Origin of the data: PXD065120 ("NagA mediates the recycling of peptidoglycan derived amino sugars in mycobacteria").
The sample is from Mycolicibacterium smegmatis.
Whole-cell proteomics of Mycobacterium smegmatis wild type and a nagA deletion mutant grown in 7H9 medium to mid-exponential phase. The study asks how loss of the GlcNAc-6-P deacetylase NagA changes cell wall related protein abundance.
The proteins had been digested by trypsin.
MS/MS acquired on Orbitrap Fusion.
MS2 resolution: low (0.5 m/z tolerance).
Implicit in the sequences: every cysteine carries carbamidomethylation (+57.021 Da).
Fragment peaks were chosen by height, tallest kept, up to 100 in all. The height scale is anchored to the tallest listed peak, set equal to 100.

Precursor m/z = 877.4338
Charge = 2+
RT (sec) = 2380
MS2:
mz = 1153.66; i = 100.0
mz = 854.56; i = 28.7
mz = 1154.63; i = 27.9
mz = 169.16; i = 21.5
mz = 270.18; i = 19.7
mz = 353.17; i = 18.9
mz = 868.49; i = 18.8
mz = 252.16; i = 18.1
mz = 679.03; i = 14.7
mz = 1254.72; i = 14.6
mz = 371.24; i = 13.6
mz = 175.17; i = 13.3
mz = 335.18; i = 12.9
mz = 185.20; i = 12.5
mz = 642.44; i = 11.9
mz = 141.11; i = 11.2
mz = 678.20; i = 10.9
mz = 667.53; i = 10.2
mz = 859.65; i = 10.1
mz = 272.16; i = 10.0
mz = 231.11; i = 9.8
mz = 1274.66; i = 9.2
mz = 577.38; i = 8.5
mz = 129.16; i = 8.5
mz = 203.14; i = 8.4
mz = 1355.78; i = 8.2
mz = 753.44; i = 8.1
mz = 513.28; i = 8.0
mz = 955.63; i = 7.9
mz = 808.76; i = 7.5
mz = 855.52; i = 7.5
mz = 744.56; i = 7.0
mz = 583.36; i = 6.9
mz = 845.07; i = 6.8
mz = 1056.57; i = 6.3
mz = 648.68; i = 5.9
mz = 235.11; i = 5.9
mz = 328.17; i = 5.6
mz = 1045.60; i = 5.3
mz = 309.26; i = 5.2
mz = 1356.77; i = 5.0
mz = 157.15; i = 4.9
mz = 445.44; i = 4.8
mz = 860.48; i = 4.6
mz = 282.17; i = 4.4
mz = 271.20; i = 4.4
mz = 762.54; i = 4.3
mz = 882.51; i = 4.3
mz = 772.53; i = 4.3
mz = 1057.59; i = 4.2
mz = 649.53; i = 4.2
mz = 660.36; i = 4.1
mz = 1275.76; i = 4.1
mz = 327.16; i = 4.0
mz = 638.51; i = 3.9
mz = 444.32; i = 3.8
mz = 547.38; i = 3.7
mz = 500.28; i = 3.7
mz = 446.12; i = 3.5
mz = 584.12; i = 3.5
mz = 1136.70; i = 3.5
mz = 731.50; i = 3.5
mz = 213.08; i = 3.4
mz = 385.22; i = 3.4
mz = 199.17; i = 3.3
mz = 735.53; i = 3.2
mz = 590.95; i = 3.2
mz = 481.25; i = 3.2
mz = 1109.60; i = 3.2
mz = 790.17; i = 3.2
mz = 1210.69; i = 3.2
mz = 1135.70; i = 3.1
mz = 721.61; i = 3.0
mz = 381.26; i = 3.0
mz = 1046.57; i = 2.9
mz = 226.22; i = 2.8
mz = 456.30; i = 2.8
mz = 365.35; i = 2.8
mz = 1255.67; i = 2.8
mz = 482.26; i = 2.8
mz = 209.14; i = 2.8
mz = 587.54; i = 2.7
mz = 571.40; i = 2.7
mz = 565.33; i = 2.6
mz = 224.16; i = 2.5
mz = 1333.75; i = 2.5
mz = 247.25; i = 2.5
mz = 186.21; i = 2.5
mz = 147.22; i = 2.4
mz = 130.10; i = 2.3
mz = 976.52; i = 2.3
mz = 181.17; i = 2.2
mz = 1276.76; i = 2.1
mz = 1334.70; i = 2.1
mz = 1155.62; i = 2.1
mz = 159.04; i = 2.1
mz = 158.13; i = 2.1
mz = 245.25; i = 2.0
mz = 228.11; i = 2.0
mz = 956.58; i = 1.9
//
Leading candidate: TEPATTPTTPDEQIPR, 99%
Precursor error: +0.0 ppm
Cleavages seen: 13 of 15
Source protein: Leucine--tRNA ligase (leuS, A0R7H5)
Location: 2-17
Organism: Mycolicibacterium smegmatis
Precursor neutral mass: 1752.853 Da
Order not shown by the fragments: T1-E2, P10-D11
Peak identities: [(1153.66, "y10"), (854.56, "y7"), (1154.63, "y10 iso1"), (868.49, "parent-H2O²⁺"), (1254.72, "y11"), (371.24, "a4"), (175.17, "y1"), (642.44, "y5"), (272.16, "y2"), (231.11, "b2"), (577.38, "y10²⁺"), (203.14, "a2"), (1355.78, "y12"), (753.44, "y14-H2O²⁺"), (513.28, "y4"), (955.63, "y8"), (855.52, "y7 iso1"), (583.36, "b6-H2O"), (1056.57, "y9"), (328.17, "b3"), (1356.77, "y12 iso1"), (157.15, "y1-H2O"), (882.51, "b9-H2O"), (1057.59, "y9 iso1"), (500.28, "b5"), (1136.70, "y10-NH3"), (213.08, "b2-H2O"), (385.22, "y3"), (1135.70, "y10-H2O"), (381.26, "b4-H2O"), (1255.67, "y11 iso1"), (956.58, "y8 iso1")]